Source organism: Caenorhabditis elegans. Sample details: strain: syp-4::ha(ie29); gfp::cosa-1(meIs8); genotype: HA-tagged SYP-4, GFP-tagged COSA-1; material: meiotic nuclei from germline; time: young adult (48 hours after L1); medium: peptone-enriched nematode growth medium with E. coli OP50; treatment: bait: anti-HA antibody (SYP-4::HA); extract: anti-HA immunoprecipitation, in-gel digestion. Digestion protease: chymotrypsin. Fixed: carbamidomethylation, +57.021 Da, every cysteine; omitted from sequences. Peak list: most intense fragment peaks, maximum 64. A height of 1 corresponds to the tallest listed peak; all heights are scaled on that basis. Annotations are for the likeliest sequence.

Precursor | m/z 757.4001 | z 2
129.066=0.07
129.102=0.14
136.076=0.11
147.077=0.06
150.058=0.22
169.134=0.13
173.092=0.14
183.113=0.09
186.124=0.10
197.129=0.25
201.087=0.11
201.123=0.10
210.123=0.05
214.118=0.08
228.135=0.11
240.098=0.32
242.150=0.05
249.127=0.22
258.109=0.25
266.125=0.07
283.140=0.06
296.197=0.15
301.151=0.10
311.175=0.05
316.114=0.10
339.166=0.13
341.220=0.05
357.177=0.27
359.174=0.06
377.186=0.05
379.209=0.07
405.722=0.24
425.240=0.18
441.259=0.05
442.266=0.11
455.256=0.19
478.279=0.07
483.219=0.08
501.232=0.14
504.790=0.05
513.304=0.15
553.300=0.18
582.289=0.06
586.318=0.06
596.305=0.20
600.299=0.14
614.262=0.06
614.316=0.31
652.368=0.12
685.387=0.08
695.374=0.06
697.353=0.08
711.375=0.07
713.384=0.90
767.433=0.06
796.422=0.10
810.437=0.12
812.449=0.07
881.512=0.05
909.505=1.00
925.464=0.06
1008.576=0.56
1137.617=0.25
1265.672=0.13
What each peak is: 150.058 [y1], 169.134 [int. VP-CO], 173.092 [a2], 186.124 [int. GK], 197.129 [int. VP], 201.087 [b2], 228.135 [int. QV], 240.098 [int. EQ-H2O], 249.127 [y2], 258.109 [int. EQ], 296.197 [int. VPV], 301.151 [int. DGK], 316.114 [b3], 339.166 [int. VEQ-H2O], 357.177 [int. VEQ], 359.174 [y3-H2O], 377.186 [y3], 405.722 [b8++], 425.240 [int. PVVE], 455.256 [b9++], 483.219 [b5-H2O], 501.232 [b5], 504.790 [b10++], 553.300 [int. PVVEQ], 586.318 [a6], 596.305 [b6-H2O], 614.316 [b6], 652.368 [int. PVVEQV], 685.387 [a7], 695.374 [b7-H2O], 713.384 [b7], 810.437 [b8], 881.512 [a9], 909.505 [b9], 1008.576 [b10], 1137.617 [b11], 1265.672 [b12]
Potential peptides: {"AEDGKIVPVVEQVM": 0.99}
Molecular formula: C66H112N16O22S
Mass error: -0.1 ppm
Protein match: Reticulon-4-interacting protein 1, mitochondrial (rad-8, Q4W4Z2)
Position in protein: 327-340
Cleavage: one end was not made by the enzyme
Stretches of unproven order: A1-E2, G4-K5